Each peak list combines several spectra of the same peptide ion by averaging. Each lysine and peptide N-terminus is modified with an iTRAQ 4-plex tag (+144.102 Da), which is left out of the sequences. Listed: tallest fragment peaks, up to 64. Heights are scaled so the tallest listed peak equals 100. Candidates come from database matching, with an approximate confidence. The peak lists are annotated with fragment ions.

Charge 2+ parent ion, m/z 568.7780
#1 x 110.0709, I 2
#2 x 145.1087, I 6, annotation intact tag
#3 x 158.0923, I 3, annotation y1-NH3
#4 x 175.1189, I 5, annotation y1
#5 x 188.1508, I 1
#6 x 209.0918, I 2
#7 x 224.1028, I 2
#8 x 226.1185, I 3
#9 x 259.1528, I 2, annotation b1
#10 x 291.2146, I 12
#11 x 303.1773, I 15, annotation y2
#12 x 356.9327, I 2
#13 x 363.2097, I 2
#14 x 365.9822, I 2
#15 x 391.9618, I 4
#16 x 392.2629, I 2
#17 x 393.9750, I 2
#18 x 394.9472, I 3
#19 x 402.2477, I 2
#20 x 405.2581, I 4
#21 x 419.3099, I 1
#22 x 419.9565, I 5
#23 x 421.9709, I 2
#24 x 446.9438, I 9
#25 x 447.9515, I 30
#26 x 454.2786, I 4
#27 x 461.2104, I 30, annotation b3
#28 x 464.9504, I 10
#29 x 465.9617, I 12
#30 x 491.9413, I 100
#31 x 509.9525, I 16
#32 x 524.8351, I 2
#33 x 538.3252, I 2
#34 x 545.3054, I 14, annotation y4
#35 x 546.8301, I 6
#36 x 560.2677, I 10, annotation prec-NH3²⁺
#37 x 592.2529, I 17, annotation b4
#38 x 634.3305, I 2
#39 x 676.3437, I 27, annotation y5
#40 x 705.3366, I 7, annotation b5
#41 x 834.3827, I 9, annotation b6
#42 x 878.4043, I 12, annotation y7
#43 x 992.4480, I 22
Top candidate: NSDMIEQR
Chance of being right: 99%
Next best: none close
Formula: C42[13C]3H77N14[15N]O17S
Monoisotopic mass: 1135.5414 Da
Share of listed intensity explained: 37%

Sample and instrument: Organism(s): Plasmodium falciparum. Fragmentation was done with HCD.